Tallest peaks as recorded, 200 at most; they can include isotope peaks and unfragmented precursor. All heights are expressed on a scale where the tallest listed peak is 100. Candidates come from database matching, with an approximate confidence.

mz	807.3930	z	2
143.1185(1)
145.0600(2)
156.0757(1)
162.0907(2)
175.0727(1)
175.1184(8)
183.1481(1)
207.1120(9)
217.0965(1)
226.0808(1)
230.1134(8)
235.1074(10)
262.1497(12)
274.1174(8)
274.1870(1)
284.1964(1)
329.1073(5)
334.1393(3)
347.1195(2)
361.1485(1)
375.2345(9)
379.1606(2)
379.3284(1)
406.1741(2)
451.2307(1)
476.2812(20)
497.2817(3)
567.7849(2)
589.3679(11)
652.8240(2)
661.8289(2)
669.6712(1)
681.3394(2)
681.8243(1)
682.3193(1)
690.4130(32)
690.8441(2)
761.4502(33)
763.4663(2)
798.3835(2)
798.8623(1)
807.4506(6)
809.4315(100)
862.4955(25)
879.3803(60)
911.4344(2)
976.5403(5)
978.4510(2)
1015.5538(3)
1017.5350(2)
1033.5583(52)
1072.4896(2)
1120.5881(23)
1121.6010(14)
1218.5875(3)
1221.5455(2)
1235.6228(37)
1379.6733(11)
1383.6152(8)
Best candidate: FSGSN[Deamidated]SGNTATLTISR (firm)
PTMs: deamidation on N5; Error: +1.3 ppm; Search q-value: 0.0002; Observed mass: 1612.771 Da
Marked peaks: int. SG at 145.0600 | y1 at 175.1184 | a2 at 207.1120 | b2-H2O at 217.0965 | b2 at 235.1074 | y2 at 262.1497 | b3-H2O at 274.1174 | int. SGSN[Deamidated] at 347.1195 | b4-H2O at 361.1485 | y3 at 375.2345 | b4 at 379.1606 | y4 at 476.2812 | y5 at 589.3679 | y13-H2O++ at 652.8240 | y13++ at 661.8289 | y14-H2O++ at 681.3394 | y14-NH3++ at 681.8243 | y6 at 690.4130 | y7 at 761.4502 | prec-H2O++ at 798.3835 | y8 at 862.4955 | y9 at 976.5403 | y10-H2O at 1015.5538 | y10 at 1033.5583 | y11 at 1120.5881 | y11 isotope at 1121.6010 | y12-NH3 at 1218.5875 | b13-H2O at 1221.5455 | y12 at 1235.6228 | y14 at 1379.6733

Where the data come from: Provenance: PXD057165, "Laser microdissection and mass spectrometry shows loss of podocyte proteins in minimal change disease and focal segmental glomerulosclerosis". Sample organism: Homo sapiens. Conditions of this sample: material: kidney glomeruli (laser-microdissected, FFPE biopsy); clinical group: control (time zero kidney transplant). The enzyme used for digestion was trypsin. The instrument was Q Exactive.